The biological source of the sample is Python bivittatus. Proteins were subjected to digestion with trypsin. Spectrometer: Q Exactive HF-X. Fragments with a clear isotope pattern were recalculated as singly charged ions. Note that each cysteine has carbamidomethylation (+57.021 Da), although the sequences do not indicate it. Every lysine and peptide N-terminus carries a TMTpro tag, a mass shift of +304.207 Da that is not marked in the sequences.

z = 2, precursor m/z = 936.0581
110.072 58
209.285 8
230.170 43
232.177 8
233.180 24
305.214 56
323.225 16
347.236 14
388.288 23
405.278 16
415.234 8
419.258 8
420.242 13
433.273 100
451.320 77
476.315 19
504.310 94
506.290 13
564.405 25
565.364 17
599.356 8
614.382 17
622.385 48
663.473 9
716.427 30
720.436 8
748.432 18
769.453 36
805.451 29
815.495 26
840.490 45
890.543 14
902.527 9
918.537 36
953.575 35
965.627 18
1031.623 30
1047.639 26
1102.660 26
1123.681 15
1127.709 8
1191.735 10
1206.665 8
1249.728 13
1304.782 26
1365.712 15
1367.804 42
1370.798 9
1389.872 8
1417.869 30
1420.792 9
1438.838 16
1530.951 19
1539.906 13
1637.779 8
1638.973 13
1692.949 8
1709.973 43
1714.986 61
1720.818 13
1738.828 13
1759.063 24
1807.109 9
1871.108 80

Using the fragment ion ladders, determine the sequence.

Precursor record: m/z 936.0581 | charge 2+ | neutral mass 1870.102 Da.

y series, C-terminal end first, starting from the mass of water plus a proton (19.018):
y1 451.320: +432.302 = K(+304.21)
y2 565.364: +114.044 = N
y3 622.385: +57.021 = G
y4 769.453: +147.068 = F
y5 840.490: +71.037 = A
y6 953.575: +113.085 = L/I
y8 1123.681: +170.106 = a gap, perhaps A + V, or G + L/I
y10 1367.804: +244.123 = a gap, perhaps F + P, or L/I + M
y11 1438.838: +71.034 = A
From the last y ion to the whole peptide (MH+): 432.27 = Q with the terminal +304.21

From a start of one proton (1.007), the b ions read from the N-terminal end:
b1 433.273: +432.266 = Q with the terminal +304.21
b2 504.310: +71.037 = A
b4 748.432: +244.122 = a gap, perhaps F + P, or L/I + M
b5 805.451: +57.019 = G
b6 918.537: +113.086 = L/I
b7 1031.623: +113.086 = L/I
b8 1102.660: +71.037 = A
b9 1249.728: +147.068 = F
b11 1420.792: +171.064 = a gap, perhaps G + N
Delta mass, final b ion to full peptide (MH+ minus water): 432.31 = K(+304.21)

What the steps support is QA{244.122}GLLAFGNK; they leave the rest open. Leu and Ile weigh the same, so both are written L.

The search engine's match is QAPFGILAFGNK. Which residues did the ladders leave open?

The gap of 244.122 is PF, calculated 244.121.
The whole peptide comes to 1870.096 Da, against 1870.102 measured.

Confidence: secure, 99%
What each peak is:
- 305.214: cleaved tag
- 405.278: a1
- 415.234: int(PFGI)
- 433.273: b1
- 451.320: y1
- 476.315: a2
- 504.310: b2
- 565.364: y2
- 599.356: int(PFGILA)
- 622.385: y3
- 720.436: a4
- 748.432: b4
- 769.453: y4
- 805.451: b5
- 840.490: y5
- 890.543: a6
- 918.537: b6
- 953.575: y6
- 1031.623: b7
- 1102.660: b8
- 1123.681: y8
- 1249.728: b9
- 1367.804: y10
- 1420.792: b11
- 1438.838: y11
- 1871.108: precursor